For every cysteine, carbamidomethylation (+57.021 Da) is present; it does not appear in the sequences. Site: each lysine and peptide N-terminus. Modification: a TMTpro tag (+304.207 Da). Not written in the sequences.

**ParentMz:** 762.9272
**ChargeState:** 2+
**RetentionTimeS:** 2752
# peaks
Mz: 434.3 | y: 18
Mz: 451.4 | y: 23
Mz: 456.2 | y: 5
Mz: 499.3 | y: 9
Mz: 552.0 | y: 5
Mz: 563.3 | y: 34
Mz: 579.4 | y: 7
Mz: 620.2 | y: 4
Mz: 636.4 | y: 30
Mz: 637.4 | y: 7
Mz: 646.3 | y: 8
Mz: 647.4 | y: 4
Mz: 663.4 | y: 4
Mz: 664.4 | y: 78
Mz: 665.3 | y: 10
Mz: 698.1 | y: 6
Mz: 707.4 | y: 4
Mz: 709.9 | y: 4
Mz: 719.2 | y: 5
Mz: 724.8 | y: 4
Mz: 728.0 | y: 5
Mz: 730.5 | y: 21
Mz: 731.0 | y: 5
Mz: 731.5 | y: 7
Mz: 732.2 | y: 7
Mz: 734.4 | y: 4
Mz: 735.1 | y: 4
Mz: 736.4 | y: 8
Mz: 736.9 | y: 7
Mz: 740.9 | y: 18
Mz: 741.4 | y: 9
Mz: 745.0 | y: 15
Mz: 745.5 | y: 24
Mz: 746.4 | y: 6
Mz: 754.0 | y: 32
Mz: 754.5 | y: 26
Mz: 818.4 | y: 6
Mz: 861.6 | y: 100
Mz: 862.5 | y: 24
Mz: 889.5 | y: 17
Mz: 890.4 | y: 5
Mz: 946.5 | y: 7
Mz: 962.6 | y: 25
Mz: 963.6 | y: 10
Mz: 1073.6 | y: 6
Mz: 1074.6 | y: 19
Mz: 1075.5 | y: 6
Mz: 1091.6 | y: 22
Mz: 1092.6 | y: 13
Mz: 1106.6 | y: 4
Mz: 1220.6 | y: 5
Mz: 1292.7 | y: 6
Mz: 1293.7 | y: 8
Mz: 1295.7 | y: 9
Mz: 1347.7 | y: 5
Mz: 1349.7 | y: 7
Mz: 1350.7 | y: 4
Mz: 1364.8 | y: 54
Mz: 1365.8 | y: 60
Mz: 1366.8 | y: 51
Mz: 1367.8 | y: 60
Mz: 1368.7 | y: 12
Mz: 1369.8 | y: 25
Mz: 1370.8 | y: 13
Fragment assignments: 451.4 y1; 579.4 y2; 636.4 y3; 707.4 y4; 861.6 y6; 962.6 y7; 1091.6 y8; 434.3 b1; 563.3 b2; 664.4 b3; 818.4 b5; 889.5 b6; 946.5 b7; 1074.6 b8; 1073.6 y8-H2O; 646.3 b3-H2O; 754.0 p-H2O²⁺; 637.4 y3 isotope; 665.3 b3 isotope; 862.5 y6 isotope; 890.4 b6 isotope; 963.6 y7 isotope; 1075.5 b8 isotope; 1092.6 y8 isotope
Match: EETPGAGQK
Estimated probability: 0.99
Chemical formula: C53[13C]14H111N13[15N]4O22
Theoretical neutral mass: 1523.8441 Da
Error: -2.8 ppm
Intensity explained: 49%
Cleavages seen: 7 of 8
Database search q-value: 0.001
Protein match: Equilibrative nucleobase transporter 1 (SLC43A3, Q8NBI5)
Neutral mass: 1523.840 Da
Order not fixed by the main ion series: P4-G5

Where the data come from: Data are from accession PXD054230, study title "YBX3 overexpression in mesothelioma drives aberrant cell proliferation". organism=Homo sapiens. Proteins were cut into peptides with trypsin. Fragmentation: CID; instrument: Orbitrap Fusion Lumos. Fragment tolerance: 0.5 m/z.